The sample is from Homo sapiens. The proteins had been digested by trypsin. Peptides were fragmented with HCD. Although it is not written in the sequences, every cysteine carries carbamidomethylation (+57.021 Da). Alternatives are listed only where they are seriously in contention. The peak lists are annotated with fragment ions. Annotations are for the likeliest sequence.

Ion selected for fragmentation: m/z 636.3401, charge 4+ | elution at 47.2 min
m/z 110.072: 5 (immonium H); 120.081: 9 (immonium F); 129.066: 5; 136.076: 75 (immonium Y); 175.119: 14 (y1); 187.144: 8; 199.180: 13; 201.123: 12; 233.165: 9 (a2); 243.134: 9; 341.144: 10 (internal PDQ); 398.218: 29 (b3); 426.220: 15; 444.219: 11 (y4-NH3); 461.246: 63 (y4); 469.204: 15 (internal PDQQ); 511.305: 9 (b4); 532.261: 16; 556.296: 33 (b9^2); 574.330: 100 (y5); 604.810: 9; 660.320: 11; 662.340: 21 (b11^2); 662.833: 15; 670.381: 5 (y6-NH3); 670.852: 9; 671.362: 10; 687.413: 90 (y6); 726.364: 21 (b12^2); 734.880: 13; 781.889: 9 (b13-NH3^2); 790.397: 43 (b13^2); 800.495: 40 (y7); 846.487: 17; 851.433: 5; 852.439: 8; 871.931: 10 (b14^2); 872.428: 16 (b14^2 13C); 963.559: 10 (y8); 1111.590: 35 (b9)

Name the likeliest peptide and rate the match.
FIHLLRSEDPDQQYLILNTAR
Estimated probability: 0.99

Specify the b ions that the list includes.
b3, b4, b9, b11, b12, b13 and b14.

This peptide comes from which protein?
Vacuolar protein sorting-associated protein 35 (VPS35, Q96QK1), residues 494 to 514.

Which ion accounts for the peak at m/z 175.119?
m/z 175.119 corresponds to y1, i.e. the last residue (R), charge 1+.

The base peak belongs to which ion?
At m/z 574.330 the ion is y5, which denotes the last 5 residues (LNTAR), charge 1+.